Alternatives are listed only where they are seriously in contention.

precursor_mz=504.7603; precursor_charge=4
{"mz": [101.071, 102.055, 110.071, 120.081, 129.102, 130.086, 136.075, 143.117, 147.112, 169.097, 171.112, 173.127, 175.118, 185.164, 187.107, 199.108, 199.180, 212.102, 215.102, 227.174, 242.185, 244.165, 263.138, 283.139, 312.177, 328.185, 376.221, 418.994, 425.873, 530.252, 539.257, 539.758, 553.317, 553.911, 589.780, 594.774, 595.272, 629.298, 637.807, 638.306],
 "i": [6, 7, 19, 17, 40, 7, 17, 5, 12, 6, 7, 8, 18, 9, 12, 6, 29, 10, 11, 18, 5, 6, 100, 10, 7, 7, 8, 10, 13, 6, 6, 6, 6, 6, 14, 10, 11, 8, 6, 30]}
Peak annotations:
175.118  y1
312.177  y2
553.317  y4
539.257  y8(2+)
589.780  y9(2+)
638.306  y10(2+)
425.873  y10(3+)
227.174  b2
530.252  y8-H2O(2+)
629.298  y10-H2O(2+)
199.180  a2
328.185  internal-LVD
101.071  imm. Q
102.055  imm. E
110.071  imm. H
539.758  y8(2+)+i
Call: ILVDVSNPTEQ(+0.98)EHLQHR (medium, 80%) / ILVDVSNPTEQEHLQ(+0.98)HR (very low, 5%) / none of these (very low, 15%)
The fragments leave the site open.
Protein match: Metalloreductase STEAP3 (STEAP3, Q658P3)
Residues: 110-126
Protein's organism: Homo sapiens

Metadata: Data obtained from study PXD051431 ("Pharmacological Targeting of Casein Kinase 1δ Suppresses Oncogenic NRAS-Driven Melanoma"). The sample was obtained from Homo sapiens. Conditions of this sample: material: cells; treatment: bait: FLAG-S-USP46; extract: tandem affinity purification (anti-FLAG then S-protein). Digested with trypsin. Precursors were fragmented using HCD; instrument: Q Exactive.